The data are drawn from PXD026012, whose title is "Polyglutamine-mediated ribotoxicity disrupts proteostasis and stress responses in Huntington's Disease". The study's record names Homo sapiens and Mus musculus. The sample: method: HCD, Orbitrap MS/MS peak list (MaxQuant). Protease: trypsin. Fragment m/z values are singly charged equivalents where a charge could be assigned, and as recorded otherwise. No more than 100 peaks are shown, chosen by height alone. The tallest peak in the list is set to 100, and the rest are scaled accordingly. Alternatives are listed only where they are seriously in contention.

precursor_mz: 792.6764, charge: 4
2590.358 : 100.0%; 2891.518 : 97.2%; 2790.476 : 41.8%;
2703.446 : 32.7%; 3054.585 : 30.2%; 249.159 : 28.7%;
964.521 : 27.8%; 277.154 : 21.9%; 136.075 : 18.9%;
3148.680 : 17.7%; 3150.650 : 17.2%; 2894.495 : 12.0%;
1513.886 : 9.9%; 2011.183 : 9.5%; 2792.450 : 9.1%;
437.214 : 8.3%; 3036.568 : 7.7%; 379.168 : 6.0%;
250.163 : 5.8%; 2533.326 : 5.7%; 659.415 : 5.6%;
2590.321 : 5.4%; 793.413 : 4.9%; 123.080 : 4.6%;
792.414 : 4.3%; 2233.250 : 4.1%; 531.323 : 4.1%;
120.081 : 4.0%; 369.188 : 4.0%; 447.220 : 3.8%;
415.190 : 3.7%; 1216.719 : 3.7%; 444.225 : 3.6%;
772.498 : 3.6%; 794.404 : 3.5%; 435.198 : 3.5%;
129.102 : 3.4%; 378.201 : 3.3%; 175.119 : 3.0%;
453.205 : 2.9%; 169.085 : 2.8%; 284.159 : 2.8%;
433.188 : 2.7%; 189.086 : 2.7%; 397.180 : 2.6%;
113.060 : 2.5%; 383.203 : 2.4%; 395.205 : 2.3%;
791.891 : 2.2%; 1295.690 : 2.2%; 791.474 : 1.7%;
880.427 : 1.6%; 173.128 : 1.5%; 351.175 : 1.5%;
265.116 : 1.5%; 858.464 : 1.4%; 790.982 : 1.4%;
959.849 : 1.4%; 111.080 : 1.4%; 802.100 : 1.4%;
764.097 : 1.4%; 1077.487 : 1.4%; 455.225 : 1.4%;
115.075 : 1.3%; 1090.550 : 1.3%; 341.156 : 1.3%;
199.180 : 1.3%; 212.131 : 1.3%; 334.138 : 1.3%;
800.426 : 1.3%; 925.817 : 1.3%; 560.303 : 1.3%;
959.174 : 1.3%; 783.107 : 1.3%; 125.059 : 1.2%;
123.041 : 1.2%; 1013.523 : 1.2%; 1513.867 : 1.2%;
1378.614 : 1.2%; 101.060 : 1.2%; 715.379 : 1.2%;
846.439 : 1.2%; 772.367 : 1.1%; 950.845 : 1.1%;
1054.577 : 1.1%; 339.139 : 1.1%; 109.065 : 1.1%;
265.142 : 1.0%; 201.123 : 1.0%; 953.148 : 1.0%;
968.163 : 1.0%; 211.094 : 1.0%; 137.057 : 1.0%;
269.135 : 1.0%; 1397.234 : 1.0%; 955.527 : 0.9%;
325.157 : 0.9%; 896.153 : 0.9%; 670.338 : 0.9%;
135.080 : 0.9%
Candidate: IYTSIGEDYDERVLPSITTEILKSVVAR
Est. probability: 99%
Precursor error: +0.1 ppm
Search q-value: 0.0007
Species: Mus musculus
Neutral mass: 3166.676 Da
Residues the ladder does not order: D8-D10, E11-L14, P15-I17, T18-I21, S24-A27
Annotated peaks:
Imm-Y	136.075
int. SI-CO	173.128
y1	175.119
int. TS	189.086
int. SI	201.123
a2	249.159
a2 13C	250.163
int. YT	265.116
b2	277.154
b3	378.201
b4-H2O	447.220
y5	531.323
b5-H2O	560.303
y6	659.415
y7	772.498
y21 3+	802.100
y26 3+	964.521
y11	1216.719
y23 2+	1295.690
y14	1513.886
y18	2011.183
y22	2533.326
y23	2590.358
y24	2703.446
y25	2790.476
y26	2891.518
y27-H2O	3036.568
y27	3054.585